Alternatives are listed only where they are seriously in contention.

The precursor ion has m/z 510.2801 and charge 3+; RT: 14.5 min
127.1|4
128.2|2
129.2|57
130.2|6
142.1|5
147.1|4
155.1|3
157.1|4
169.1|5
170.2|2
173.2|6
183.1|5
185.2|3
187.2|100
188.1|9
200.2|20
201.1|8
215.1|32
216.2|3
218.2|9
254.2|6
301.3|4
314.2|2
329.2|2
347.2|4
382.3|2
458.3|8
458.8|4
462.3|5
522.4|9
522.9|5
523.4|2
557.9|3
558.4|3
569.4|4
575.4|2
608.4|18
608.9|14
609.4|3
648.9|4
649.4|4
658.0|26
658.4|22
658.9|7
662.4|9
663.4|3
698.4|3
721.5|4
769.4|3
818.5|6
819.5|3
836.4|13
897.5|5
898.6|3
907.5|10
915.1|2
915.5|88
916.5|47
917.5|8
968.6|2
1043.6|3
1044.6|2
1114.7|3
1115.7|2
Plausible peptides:
#1 DVVTAKPGVSLDEAK	99%
Modified residues: none; Formula: C66H113N17O24; Theoretical neutral mass: 1527.8144 Da; Share of listed intensity explained: 70%; Measured neutral mass: 1527.818 Da; Residues the ladder does not order: D1-V2, G8-V9
Ions assigned: y1+ = 147.1, y2+ = 218.2, y3+ = 347.2, y4+ = 462.3, y5+ = 575.4, y6+ = 662.4, y8+ = 818.5, y9+ = 915.5, y10+ = 1043.6, y10++ = 522.4, y11+ = 1114.7, y11++ = 557.9, y12++ = 608.4, y13++ = 658.0, b2+ = 215.1, b3+ = 314.2, y1-H2O+ = 129.2, y2-H2O+ = 200.2, y3-H2O+ = 329.2, y9-H2O+ = 897.5, a2+ = 187.2, y6+ iso1 = 663.4, y8+ iso1 = 819.5, y9-H2O+ iso1 = 898.6, y9+ iso1 = 916.5, y10+ iso1 = 1044.6, y11+ iso1 = 1115.7

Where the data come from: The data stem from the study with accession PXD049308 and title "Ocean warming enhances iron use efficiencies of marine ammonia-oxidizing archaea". The specimen is from Nitrosopumilus maritimus SCM1. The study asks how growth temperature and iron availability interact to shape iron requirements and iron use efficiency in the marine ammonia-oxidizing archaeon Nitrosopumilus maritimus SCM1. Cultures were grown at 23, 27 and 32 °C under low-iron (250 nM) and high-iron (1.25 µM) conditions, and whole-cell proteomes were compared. Recorded for this sample: strain: SCM1; material: whole cells; medium: trace metal clean medium with 1 mM ammonia. Proteins were cut into peptides with trypsin. The experiment used Orbitrap Fusion as its mass spectrometer. Fragment m/z values are accurate only to about 0.5.